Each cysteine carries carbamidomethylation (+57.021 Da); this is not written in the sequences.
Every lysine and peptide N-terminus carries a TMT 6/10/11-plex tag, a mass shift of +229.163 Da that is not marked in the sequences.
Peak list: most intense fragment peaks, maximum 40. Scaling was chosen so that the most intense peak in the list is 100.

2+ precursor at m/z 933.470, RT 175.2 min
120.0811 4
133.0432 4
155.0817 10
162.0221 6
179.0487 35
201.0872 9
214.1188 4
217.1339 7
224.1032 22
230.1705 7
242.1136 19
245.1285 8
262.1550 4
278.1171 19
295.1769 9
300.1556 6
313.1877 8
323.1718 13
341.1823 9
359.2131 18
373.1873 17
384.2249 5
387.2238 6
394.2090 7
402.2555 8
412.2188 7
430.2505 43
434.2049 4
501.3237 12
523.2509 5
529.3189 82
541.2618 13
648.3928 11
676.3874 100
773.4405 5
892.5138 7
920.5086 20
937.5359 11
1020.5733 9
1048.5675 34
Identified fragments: 179.0487: y(1) | 278.1171: y(2) | 359.2131: b(1) | 430.2505: b(2) | 529.3189: b(3) | 676.3874: b(4) | 773.4405: b(5) | 920.5086: b(6) | 1048.5675: b(7) | 402.2555: a(2) | 501.3237: a(3) | 648.3928: a(4) | 892.5138: a(6) | 1020.5733: a(7) | 155.0817: int PG | 201.0872: int AE | 217.1339: int FP-CO | 224.1032: int PGS-H2O | 242.1136: int PGS | 245.1285: int FP | 300.1556: int VAE | 341.1823: int PGSV | 373.1873: int PFQ | 412.2188: int PGSVA | 541.2618: int PGSVAE | 120.0811: immonium F | 133.0432: immonium C(cam) | 230.1705: tag ion
Call: EAVFPFQPGSVAEVC, probability 99%
Elemental formula: C82[13C]4H129N18[15N]O25S; Bond coverage: 9 of 14; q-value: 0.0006; From protein: Galectin-1 (LGALS1, P09382); Position in protein: 75-89; Protein's organism: Homo sapiens; Measured neutral mass: 1864.925 Da; Termini: one end was not made by the enzyme; Residues the ladder does not order: P8-E13

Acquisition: Sample organism: Homo sapiens. The sample: material: lung tissue; clinical group: never-smoker lung adenocarcinoma without EGFR or ALK alteration; extract: tryptic peptides, high-pH reversed-phase fraction, global proteome; fraction: 15. Enzymatic digestion was performed using trypsin. The peptide ions were fragmented by HCD; the mass spectrometer was Q Exactive.